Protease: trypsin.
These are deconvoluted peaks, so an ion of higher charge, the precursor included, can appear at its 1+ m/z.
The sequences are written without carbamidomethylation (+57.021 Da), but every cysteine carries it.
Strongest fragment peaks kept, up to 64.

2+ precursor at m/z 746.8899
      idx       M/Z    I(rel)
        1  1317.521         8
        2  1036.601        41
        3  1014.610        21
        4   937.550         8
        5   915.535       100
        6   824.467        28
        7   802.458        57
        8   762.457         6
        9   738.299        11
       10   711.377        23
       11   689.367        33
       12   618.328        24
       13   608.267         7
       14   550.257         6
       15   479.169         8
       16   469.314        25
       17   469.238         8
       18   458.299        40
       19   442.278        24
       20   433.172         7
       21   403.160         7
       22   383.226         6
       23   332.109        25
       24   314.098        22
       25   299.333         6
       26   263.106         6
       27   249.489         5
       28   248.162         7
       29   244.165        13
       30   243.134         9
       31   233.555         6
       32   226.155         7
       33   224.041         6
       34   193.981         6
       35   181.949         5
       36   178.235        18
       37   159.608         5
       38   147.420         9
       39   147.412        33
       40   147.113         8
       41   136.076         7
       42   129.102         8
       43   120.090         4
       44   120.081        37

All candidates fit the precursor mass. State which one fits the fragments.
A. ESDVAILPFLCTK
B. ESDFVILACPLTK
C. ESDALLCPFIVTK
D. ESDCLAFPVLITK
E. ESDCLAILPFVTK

B, ESDFVILACPLTK.

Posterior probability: 0.99
Marked peaks: immonium F = 120.08; y(1)-H2O = 129.10; y(1) = 147.11; y(2) = 248.16; b(3)-H2O = 314.10; b(3) = 332.11; y(4) = 458.30; y(5) = 618.33; y(6) = 689.37; y(7) = 802.46; y(8) = 915.54; y(9) = 1014.61